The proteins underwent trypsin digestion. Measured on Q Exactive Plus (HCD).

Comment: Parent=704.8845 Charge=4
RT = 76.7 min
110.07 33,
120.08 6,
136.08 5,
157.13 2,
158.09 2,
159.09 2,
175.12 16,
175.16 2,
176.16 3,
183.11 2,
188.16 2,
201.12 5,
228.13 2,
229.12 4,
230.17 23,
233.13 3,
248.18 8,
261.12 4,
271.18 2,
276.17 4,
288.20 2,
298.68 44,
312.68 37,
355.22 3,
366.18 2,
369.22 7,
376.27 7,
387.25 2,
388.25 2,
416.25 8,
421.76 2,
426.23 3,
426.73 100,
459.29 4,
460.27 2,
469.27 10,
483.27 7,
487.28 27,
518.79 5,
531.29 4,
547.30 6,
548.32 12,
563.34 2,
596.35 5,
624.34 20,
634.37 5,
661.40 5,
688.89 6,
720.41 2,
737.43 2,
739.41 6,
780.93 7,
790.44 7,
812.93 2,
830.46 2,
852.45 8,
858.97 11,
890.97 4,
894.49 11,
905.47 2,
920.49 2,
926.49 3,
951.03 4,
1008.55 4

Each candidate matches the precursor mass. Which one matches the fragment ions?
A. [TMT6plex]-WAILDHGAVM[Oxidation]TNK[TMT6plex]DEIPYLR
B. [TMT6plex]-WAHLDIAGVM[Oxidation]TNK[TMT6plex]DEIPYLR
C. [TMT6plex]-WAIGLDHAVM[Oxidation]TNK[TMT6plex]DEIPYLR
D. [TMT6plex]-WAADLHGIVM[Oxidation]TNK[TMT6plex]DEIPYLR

B
Count the b and y ions that match: 14 for A, 22 for B, 12 for C and 12 for D.

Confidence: high, 99%
Fragment assignments: 110.07 -> Imm-H, 136.08 -> Imm-Y, 158.09 -> y1-NH3, 159.09 -> Imm-W, 175.12 -> y1, 201.12 -> int(LD-CO), 228.13 -> int(AGV), 229.12 -> int(LD), 230.17 -> intact tag, 233.13 -> int(PY-CO), 261.12 -> int(PY), 271.18 -> y2-NH3, 288.20 -> y2, 312.68 -> b3 2+, 366.18 -> int(HLD), 369.22 -> b4 2+, 388.25 -> a1, 416.25 -> b1, 426.73 -> b5 2+, 459.29 -> a2, 469.27 -> b2-H2O, 483.27 -> b6 2+, 487.28 -> b2, 518.79 -> b7 2+, 531.29 -> y4-NH3, 547.30 -> b8 2+, 548.32 -> y4, 596.35 -> a3, 624.34 -> b3, 661.40 -> y5, 688.89 -> y9 2+, 737.43 -> b4, 739.41 -> y10 2+, 780.93 -> y11-CH4SO 2+, 790.44 -> y6, 812.93 -> y11 2+, 852.45 -> b5, 858.97 -> y13-CH4SO 2+, 890.97 -> y13 2+, 894.49 -> y14-CH4SO 2+, 905.47 -> y7, 926.49 -> y14 2+